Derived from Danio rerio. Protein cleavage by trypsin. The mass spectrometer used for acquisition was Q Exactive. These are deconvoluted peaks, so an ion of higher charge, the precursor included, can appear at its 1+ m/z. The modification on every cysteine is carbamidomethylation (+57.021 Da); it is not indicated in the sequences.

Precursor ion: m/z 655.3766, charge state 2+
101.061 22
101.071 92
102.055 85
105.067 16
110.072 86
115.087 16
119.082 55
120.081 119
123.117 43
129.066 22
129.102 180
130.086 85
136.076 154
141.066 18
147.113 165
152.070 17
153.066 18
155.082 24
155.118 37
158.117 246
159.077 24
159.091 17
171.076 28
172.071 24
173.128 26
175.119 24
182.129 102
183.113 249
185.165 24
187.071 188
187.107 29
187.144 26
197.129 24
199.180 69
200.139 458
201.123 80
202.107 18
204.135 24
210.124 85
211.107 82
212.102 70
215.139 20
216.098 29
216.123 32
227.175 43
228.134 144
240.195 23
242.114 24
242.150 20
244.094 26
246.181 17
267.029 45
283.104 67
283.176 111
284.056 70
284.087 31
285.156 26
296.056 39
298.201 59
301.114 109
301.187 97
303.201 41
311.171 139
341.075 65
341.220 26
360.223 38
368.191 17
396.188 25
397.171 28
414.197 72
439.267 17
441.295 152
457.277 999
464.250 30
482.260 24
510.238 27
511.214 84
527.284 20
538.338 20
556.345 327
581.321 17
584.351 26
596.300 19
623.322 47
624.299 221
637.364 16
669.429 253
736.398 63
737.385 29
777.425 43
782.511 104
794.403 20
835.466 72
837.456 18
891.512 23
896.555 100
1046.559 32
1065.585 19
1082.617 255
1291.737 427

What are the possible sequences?
  QVGENLIVPGGVK, probability 0.99

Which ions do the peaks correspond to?
101.071: a1; 102.055: imm. E; 129.102: y1-18; 130.086: y1-17; 147.113: y1; 155.082: PG internal; 159.077: GE-28 internal; 187.071: GE internal; 197.129: VP internal; 199.180: LI-28 internal; 200.139: a2; 210.124: b2-18; 211.107: b2-17; 212.102: PGG internal; 216.098: EN-28 internal; 227.175: LI internal; 228.134: b2; 244.094: EN internal; 246.181: y2; 283.104: GEN-18 internal; 285.156: b3; 301.114: GEN internal; 303.201: y3; 311.171: VPGG internal; 341.220: NLI internal; 360.223: y4; 396.188: b4-18; 397.171: b4-17; 414.197: b4; 457.277: y5; 511.214: b5-17; 556.345: y6; 624.299: b6-17; 669.429: y7; 736.398: b7-18; 737.385: b7-17; 782.511: y8; 835.466: b8-18; 896.555: y9; 1046.559: b11-18; 1065.585: y11-17; 1082.617: y11

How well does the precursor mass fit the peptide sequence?
Computed m/z 655.3774, giving -1.1 ppm error.